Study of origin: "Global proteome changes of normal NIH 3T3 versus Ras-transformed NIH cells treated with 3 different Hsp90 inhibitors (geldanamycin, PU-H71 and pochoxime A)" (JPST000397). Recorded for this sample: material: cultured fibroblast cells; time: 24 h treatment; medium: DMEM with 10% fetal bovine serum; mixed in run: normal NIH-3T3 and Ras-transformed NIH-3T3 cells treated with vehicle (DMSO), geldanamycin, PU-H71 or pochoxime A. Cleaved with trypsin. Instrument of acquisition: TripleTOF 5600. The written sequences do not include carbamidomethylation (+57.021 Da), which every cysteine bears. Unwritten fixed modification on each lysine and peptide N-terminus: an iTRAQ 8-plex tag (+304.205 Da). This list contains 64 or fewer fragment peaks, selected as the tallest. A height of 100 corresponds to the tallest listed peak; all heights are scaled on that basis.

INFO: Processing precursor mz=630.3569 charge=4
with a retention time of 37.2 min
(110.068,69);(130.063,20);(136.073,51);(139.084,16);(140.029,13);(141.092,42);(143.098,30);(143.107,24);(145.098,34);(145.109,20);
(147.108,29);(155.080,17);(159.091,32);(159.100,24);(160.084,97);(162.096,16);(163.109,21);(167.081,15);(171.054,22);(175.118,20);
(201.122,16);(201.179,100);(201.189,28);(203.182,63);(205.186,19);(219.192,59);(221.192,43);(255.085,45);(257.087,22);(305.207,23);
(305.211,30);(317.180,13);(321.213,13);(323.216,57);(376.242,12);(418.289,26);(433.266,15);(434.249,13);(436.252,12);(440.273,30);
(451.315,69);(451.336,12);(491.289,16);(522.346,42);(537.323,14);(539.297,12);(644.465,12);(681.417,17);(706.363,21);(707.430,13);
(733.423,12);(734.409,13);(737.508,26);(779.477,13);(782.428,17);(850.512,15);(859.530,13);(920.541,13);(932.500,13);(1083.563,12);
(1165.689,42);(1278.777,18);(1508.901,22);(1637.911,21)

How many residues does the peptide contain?
Residue count: 14.

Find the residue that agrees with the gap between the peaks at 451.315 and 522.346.
With a residue mass of 71.037, alanine (A) matches the gap of 71.031.

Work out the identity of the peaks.
y1 451.315, y2 522.346, b5 1165.689, tag ion 305.211, b1 737.508, b9 1637.911, b6 1278.777, y4 782.428, b7-H2O++ 681.417

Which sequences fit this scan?
1. KLEGELTEEVEMAK 0.99

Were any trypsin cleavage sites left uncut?
1, namely after K1.

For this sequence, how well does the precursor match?
Using the theoretical m/z of 630.3605, one obtains an error of -5.7 ppm.